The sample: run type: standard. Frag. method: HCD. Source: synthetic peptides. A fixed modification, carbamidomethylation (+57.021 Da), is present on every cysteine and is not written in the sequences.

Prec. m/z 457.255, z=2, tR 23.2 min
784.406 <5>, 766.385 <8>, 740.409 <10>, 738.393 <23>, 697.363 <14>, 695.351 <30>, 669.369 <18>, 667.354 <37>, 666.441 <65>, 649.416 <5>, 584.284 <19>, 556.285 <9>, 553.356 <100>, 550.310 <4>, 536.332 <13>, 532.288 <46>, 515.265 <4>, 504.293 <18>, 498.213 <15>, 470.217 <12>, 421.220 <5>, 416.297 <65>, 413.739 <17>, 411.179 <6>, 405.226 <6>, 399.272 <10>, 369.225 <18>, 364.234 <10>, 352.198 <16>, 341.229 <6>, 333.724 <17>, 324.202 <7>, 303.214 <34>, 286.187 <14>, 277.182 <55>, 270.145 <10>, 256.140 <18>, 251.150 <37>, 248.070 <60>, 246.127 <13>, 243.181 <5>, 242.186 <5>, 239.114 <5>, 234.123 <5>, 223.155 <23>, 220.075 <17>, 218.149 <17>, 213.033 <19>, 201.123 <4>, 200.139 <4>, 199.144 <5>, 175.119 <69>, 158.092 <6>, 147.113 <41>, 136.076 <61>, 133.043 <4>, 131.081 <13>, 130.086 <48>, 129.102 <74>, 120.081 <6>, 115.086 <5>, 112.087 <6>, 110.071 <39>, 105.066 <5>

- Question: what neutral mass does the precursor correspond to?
  Using (m/z − 1.00728) × 2, the mass is 912.495 Da.

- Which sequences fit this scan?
  SCLHIKR
ID confidence: 0.99

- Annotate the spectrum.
  553.356: y4, 175.119: y1, 416.297: y3, 666.441: y5, 248.070: b2, 277.182: y4++, 110.071: immonium H, 251.150: LH internal, 303.214: y2, 223.155: LH-CO internal, 220.075: a2, 413.739: y6++, 333.724: y5++, 498.213: b4, 286.187: y2-NH3, 536.332: y4-NH3, 470.217: a4, 364.234: LHI internal, 399.272: y3-NH3, 112.087: immonium R-NH3, 411.179: CLH internal, 158.092: y1-NH3, 405.226: y6-NH3++, 649.416: y5-NH3, 242.186: IK internal, 133.043: immonium C(cam)

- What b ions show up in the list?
  b2 and b4.

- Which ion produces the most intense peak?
  That's y4 at m/z 553.356, in other words the last 4 residues (HIKR), charge 1+.

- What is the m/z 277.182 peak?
  m/z 277.182 is assigned as y4++, that is, the last 4 residues (HIKR), charge 2+.